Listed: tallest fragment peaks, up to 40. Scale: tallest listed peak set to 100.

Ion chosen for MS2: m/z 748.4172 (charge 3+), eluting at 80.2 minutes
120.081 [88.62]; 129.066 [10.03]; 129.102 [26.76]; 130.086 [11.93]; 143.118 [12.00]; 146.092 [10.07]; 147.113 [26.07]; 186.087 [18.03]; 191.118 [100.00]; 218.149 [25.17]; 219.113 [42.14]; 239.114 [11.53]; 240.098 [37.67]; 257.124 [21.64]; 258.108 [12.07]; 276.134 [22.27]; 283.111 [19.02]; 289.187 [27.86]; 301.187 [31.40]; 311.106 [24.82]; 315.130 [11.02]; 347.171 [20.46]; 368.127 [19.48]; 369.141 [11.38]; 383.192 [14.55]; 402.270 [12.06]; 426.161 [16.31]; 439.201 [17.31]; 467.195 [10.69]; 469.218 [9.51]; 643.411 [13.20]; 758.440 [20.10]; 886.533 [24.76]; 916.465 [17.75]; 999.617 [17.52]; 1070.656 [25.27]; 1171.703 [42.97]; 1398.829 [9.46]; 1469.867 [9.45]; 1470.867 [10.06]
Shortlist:
1) AFQQEGIANITALKDQLLAAK	almost certain
Mods: none
Error: -1.1 ppm
Cleavages seen: 14 of 20
Source protein: Spectrin alpha chain, non-erythrocytic 1 (SPTAN1, Q13813)
Location: 2027-2047
Organism: Homo sapiens
Ions assigned: a2 = 191.12, imm. F = 120.08, y11 = 1171.70, b2 = 219.11, internal QE-H2O = 240.10, y3 = 289.19, y1-H2O = 129.10, y1 = 147.11, y10 = 1070.66, y2 = 218.15, y8 = 886.53, internal FQ = 276.13, internal QQ = 257.12, b3 = 347.17, y7 = 758.44, internal AN = 186.09, y9 = 999.62, y6 = 643.41, internal QE = 258.11, y4 = 402.27, y1-NH3 = 130.09, internal QEG = 315.13, y14 isotope = 1470.87, y13 = 1398.83, y14 = 1469.87

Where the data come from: Sample species: Homo sapiens. Experimental condition: clinical group: histologically normal; time: adult; material: frontal cortex; extract: SDS-PAGE gel protein fractionation; method: gel fractionation, LTQ Orbitrap Elite; fraction: 02. Ion dissociation was performed by HCD.